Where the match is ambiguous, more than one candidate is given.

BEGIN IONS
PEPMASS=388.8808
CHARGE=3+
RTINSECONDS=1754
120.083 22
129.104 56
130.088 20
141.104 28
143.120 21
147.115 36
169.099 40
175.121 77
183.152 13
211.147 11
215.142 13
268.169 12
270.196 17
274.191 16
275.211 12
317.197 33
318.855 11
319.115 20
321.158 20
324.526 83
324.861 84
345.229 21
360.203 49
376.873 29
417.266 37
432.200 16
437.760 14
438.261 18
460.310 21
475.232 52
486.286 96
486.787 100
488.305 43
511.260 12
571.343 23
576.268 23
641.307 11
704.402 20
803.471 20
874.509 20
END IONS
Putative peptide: RIFATTDANR
Match confidence: 99%
Chemical formula: C49H81N17O16
Monoisotopic mass: 1163.6047 Da
Bond coverage: 6 of 9
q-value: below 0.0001
Matched peaks: [(175.121, "y1"), (360.203, "y3"), (475.232, "y4"), (270.196, "b2"), (417.266, "b3"), (488.305, "b4"), (571.343, "b5-18"), (460.310, "a4"), (120.083, "imm F")]

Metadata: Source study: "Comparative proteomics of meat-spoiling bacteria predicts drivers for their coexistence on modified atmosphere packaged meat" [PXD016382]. Recorded for this sample: material: bacterial cells; medium: meat simulation medium; time: exponential growth phase. The proteins had been digested by trypsin. Fragmentation by HCD; spectra measured on Q Exactive HF-X.